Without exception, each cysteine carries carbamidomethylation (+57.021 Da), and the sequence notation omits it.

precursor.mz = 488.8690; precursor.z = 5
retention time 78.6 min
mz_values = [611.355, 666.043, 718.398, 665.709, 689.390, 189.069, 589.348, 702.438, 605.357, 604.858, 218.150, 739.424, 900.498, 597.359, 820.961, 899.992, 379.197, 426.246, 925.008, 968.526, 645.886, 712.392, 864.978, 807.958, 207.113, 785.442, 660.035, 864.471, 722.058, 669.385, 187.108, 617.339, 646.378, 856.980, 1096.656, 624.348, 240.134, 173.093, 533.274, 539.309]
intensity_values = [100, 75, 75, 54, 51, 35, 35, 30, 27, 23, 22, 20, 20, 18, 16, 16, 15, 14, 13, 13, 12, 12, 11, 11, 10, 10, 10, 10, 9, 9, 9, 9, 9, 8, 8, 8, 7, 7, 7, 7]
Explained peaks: 187.108 (int. VS) | 189.069 (b2) | 218.150 (y2) | 426.246 (y4) | 604.858 (y11^2) | 605.357 (y11^2 M+1) | 611.355 (y16^3) | 624.348 (int. PRQLE) | 665.709 (y17^3) | 666.043 (y17^3 M+1) | 669.385 (y12^2) | 689.390 (y18^3) | 718.398 (y19^3)
Ranking:
1. GMVSAYPRQLESLIRLAEAHAK	90%
PTMs: none; Chemical formula: C107H178N32O31S; Cleavages seen: 9 of 21; From protein: DNA replication licensing factor MCM4 (MCM4, P33991); Location: 725-746

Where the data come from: The sample was sourced from Homo sapiens. Experimental condition: strain: U2OS; treatment: hydroxyurea; time: 24 h; extract: His10-SUMO-2 conjugate purification (denaturing). Digestion: trypsin. Peptide fragmentation: HCD.